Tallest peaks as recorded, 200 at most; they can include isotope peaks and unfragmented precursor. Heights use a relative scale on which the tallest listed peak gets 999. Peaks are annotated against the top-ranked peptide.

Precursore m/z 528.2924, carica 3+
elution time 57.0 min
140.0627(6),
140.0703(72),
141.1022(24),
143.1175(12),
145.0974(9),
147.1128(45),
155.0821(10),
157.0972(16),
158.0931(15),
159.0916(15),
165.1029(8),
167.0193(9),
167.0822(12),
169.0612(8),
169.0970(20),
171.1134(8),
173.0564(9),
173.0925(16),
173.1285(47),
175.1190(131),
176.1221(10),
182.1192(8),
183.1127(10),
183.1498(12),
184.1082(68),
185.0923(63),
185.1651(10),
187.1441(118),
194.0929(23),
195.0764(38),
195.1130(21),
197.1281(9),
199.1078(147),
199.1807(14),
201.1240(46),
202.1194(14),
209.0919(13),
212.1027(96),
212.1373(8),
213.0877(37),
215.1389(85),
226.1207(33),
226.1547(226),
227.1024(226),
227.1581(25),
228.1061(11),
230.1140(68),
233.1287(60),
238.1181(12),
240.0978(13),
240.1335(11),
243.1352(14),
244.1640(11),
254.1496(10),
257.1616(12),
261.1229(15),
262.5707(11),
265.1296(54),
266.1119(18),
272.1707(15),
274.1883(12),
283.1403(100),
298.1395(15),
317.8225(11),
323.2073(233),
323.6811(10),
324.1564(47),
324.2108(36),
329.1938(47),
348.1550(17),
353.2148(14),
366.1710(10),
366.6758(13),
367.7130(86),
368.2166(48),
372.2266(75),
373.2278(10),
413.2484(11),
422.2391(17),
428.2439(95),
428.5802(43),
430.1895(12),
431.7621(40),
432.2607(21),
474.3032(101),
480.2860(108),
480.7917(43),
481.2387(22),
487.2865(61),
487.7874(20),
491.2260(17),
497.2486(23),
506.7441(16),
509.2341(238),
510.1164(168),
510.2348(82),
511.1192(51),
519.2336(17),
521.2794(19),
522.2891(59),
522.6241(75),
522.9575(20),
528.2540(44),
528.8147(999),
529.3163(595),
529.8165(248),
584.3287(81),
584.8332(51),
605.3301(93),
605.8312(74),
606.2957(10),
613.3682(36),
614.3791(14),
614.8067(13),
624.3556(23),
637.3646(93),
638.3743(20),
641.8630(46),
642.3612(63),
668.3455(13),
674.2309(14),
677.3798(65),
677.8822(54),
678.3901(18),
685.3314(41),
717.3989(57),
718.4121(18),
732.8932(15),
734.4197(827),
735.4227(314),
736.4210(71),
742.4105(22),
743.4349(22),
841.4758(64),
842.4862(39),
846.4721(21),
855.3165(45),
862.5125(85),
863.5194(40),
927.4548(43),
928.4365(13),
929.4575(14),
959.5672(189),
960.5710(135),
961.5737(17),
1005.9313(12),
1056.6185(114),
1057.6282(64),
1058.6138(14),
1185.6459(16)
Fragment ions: 175.1190 -> y1, 274.1883 -> y2, 474.3032 -> y4, 637.3646 -> y5, 734.4197 -> y6, 367.7130 -> y6 2+, 862.5125 -> y7, 431.7621 -> y7 2+, 959.5672 -> y8, 480.2860 -> y8 2+, 1056.6185 -> y9, 641.8630 -> y11 2+, 428.2439 -> y11 3+, 677.3798 -> y12 2+, 230.1140 -> b2, 158.0931 -> y1-NH3, 257.1616 -> y2-NH3, 717.3989 -> y6-NH3, 584.3287 -> y10-H2O 2+, 212.1027 -> b2-H2O, 213.0877 -> b2-NH3, 283.1403 -> b3-H2O, 509.2341 -> b5-H2O, 606.2957 -> b6-H2O, 202.1194 -> a2, 522.2891 -> prec-H2O 3+, 141.1022 -> internal AP-CO, 145.0974 -> internal TA-CO, 155.0821 -> internal TA-H2O, 169.0970 -> internal AP, 173.0925 -> internal TA, 173.1285 -> internal SL-CO, 183.1127 -> internal SL-H2O, 195.1130 -> internal PP, 199.1078 -> internal PE-CO, 201.1240 -> internal SL, 209.0919 -> internal PE-H2O, 226.1547 -> internal PK, 227.1024 -> internal PE, 233.1287 -> internal PY-CO, 261.1229 -> internal PY, 298.1395 -> internal APE, 323.2073 -> internal PPK, 324.1564 -> internal PEP, 348.1550 -> internal PYS, 176.1221 -> y1 M+1, 227.1581 -> internal PK M+1, 228.1061 -> internal PE M+1, 324.2108 -> internal PPK M+1, 368.2166 -> y6 2+ M+1, 428.5802 -> y11 3+ M+1, 432.2607 -> y7 2+ M+1, 480.7917 -> y8 2+ M+1, 510.2348 -> b5-H2O M+1, 522.6241 -> prec-H2O 3+ M+1, 522.9575 -> prec-H2O 3+ M+2, 584.8332 -> y10-H2O 2+ M+1, 642.3612 -> y11 2+ M+1, 677.8822 -> y12 2+ M+1, 678.3901 -> y12 2+ M+2, 735.4227 -> y6 M+1, 736.4210 -> y6 M+2, 863.5194 -> y7 M+1, 960.5710 -> y8 M+1, 961.5737 -> y8 M+2, 1057.6282 -> y9 M+1
Best hit: QTAPEPPKPYSLVR (0.99)
Mods: none
Elemental formula: C72H115N19O21
Calculated mass: 1581.8515 Da
Explained intensity: 56%
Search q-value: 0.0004
Precursor neutral mass: 1581.855 Da

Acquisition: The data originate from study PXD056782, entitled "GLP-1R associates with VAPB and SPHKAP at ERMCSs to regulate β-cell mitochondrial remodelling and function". Sample species: Rattus norvegicus. The study asks how the activated GLP-1 receptor in pancreatic beta cells links to mitochondrial remodelling. Anti-FLAG co-immunoprecipitates from rat INS-1 832/3 cells stably expressing SNAP/FLAG-tagged human GLP-1R were analysed by label-free LC-MS/MS to define receptor interactors under vehicle versus brief agonist stimulation. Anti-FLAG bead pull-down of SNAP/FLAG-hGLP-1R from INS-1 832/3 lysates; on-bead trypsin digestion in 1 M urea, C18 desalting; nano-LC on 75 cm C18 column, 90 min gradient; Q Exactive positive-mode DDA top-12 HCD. Sample conditions: material: beta cell line (insulinoma cells); extract: anti-FLAG co-immunoprecipitate, on-bead tryptic digest. Digestion protease: trypsin. Spectra from Q Exactive, fragmentation method HCD.